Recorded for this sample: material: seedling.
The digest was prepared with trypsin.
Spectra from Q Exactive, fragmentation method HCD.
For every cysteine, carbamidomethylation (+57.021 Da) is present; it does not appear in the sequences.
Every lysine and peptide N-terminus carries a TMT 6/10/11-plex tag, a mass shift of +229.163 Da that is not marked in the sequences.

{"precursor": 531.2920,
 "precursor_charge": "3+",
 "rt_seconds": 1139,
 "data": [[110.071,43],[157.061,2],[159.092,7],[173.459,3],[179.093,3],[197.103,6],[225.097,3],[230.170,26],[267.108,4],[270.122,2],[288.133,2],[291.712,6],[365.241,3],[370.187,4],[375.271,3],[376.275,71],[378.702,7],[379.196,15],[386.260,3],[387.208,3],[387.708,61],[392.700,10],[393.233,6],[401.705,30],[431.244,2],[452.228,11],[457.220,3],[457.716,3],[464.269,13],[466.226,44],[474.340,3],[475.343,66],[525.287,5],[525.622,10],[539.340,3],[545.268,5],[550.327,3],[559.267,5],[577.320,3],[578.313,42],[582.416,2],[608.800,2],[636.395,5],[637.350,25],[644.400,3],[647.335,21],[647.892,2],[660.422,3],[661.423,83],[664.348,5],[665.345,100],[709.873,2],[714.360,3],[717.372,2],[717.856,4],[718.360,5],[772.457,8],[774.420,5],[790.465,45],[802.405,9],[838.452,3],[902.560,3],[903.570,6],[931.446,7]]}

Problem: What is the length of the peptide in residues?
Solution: 9 residues.

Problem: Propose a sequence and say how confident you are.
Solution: {"YANSHEWVK": 0.99}

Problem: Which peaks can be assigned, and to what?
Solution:
| m/z | ion |
|---|---|
| 110.071 | imm(H) |
| 159.092 | imm(W) |
| 197.103 | SH-CO internal |
| 225.097 | SH internal |
| 230.170 | whole tag |
| 267.108 | HE internal |
| 365.241 | a1 |
| 376.275 | y1 |
| 392.700 | b5-H2O^2+ |
| 393.233 | b1 |
| 401.705 | b5^2+ |
| 457.220 | b6-H2O^2+ |
| 457.716 | b6-NH3^2+ |
| 464.269 | b2 |
| 466.226 | b6^2+ |
| 475.343 | y2 |
| 525.287 | parent-H2O^3+ |
| 525.622 | parent-NH3^3+ |
| 559.267 | b7^2+ |
| 578.313 | b3 |
| 608.800 | b8^2+ |
| 637.350 | a4 |
| 644.400 | y3-NH3 |
| 647.335 | b4-H2O |
| 661.423 | y3 |
| 665.345 | b4 |
| 772.457 | y4-H2O |
| 790.465 | y4 |
| 802.405 | b5 |
| 931.446 | b6 |

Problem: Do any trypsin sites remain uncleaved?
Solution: No missed sites.

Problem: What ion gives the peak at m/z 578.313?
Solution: The signal at m/z 578.313 is annotated b3: the first 3 residues (YAN), charge 1+.